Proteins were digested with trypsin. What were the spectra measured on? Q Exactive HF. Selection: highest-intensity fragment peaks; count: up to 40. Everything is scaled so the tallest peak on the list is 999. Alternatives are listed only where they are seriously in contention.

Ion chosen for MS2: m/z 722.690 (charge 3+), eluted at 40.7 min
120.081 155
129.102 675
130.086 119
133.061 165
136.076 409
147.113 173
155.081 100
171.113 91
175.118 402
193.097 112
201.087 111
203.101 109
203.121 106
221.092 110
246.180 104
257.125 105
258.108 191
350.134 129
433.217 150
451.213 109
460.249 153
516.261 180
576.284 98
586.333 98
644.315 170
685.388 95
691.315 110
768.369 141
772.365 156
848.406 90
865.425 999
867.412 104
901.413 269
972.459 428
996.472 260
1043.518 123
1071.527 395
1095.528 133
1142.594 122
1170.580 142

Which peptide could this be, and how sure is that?
RVMEQQEAVVMPGNHAVDR
Posterior probability: 99%

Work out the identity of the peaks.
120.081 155 b2-17(2+)
129.102 675 ?
130.086 119 ?
133.061 165 ?
136.076 409 ?
147.113 173 ?
155.081 100 internal PG
171.113 91 internal AV
175.118 402 y1
193.097 112 ?
201.087 111 internal EA
203.101 109 ?
203.121 106 ?
221.092 110 ?
246.180 104 ?
257.125 105 internal QQ
258.108 191 internal EQ
350.134 129 ?
433.217 150 y8(2+)
451.213 109 b7(2+)
460.249 153 y4
516.261 180 b4
576.284 98 internal PGNHAV
586.333 98 ?
644.315 170 b5
685.388 95 ?
691.315 110 ?
768.369 141 y7
772.365 156 b6
848.406 90 y8-17
865.425 999 y8
867.412 104 ?
901.413 269 b7
972.459 428 b8
996.472 260 y9
1043.518 123 ?
1071.527 395 b9
1095.528 133 y10
1142.594 122 a10
1170.580 142 b10

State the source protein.
RNA polymerase II degradation factor 1 (ABL_01694, A0A117DWH9, Aspergillus niger), residues 416 to 434; it is shared, with other genes numbering 7.

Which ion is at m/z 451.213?
The identity of the m/z 451.213 peak is b7(2+): the first 7 residues (RVMEQQE), charge 2+.

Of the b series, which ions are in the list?
b4, b5, b6, b7, b8, b9 and b10.